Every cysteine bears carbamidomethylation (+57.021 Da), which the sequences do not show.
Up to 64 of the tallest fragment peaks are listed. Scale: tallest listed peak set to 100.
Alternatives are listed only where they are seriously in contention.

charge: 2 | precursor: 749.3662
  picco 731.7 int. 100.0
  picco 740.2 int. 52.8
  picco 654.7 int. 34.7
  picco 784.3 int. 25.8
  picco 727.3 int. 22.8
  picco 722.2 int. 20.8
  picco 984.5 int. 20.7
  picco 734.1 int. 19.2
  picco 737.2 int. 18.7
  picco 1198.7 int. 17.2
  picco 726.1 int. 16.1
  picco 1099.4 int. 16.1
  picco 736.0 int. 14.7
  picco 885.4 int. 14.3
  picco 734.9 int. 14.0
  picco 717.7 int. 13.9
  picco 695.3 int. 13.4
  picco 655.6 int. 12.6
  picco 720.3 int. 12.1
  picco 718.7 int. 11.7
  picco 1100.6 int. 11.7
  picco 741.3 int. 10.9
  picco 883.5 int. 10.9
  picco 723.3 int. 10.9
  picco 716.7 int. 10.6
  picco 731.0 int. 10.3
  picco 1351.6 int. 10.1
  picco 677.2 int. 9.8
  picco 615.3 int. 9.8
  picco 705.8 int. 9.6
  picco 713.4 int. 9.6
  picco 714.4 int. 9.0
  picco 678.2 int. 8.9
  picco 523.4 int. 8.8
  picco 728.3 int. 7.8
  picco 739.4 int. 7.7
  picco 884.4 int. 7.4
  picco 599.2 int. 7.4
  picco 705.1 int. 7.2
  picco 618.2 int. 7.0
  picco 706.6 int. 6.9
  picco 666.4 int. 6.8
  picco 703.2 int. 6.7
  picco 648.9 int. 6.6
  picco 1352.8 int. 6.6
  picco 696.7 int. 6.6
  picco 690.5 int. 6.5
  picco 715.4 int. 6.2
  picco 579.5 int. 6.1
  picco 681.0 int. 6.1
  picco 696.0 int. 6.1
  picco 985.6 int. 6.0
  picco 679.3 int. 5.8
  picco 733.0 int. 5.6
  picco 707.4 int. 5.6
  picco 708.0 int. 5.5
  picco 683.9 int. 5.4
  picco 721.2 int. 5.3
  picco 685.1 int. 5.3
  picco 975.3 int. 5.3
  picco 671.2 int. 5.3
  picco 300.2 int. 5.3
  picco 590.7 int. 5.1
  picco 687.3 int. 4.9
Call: EGIVDTVNFSM(ox)AAK
Confidence in the match: 99%
Mods: oxidation on M11; Chemical formula: C64H104N16O23S; Theoretical neutral mass: 1496.7181 Da; Error: -0.2 ppm; Cleavages seen: 7 of 13; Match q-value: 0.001
Marked peaks: 523.4 y5 | 784.3 y7 | 883.5 y8 | 984.5 y9 | 1099.4 y10 | 1198.7 y11 | 300.2 b3 | 615.3 b6 | 975.3 b9 | 1351.6 b13 | 740.2 prec-H2O²⁺ | 884.4 y8 iso1 | 985.6 y9 iso1

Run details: Sample origin: Vibrio cholerae. Conditions of this sample: strain: N16961 (El Tor O1); material: culture supernatant; genotype: wild type; medium: LB broth; fraction: gel segment 10. The digesting enzyme was trypsin. What were the spectra measured on? LTQ Orbitrap Velos. Fragment m/z values are accurate only to about 0.5.